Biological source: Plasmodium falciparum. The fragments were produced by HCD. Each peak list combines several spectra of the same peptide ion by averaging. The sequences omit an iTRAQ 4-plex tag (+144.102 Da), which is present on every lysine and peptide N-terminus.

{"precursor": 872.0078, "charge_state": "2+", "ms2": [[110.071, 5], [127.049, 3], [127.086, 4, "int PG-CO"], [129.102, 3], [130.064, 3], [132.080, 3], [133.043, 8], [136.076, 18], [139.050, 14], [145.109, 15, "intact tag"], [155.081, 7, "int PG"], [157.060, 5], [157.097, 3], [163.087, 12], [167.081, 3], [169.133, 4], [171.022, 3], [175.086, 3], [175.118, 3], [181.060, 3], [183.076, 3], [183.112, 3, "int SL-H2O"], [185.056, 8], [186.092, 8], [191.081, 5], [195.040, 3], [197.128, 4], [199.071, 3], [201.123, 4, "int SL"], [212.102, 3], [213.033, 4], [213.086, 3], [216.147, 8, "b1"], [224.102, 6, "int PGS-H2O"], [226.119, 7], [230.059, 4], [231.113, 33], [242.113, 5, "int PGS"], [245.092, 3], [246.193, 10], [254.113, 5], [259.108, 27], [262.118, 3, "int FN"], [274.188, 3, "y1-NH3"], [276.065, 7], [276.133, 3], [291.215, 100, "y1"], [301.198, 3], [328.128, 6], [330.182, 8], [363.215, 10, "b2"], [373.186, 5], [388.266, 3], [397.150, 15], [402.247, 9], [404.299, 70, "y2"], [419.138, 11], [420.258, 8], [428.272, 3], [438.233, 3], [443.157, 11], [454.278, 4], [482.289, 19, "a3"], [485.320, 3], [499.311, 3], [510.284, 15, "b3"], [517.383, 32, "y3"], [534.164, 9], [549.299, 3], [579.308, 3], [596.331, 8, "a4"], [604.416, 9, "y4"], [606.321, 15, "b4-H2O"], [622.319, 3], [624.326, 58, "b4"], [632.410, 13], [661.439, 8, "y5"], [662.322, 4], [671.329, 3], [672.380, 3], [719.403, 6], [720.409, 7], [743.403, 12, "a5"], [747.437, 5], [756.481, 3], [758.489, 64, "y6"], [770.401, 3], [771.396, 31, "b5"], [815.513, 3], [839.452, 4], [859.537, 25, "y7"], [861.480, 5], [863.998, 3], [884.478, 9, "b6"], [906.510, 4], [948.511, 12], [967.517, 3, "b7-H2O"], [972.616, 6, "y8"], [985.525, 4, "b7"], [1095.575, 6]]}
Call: AFFNFITPGSLIK [99%]
Mods: only the fixed ones
Chemical formula: C80[13C]6H131N17[15N]2O19
Matched intensity: 56%
Bonds covered: 12 of 12
Order not fixed by the main ion series: none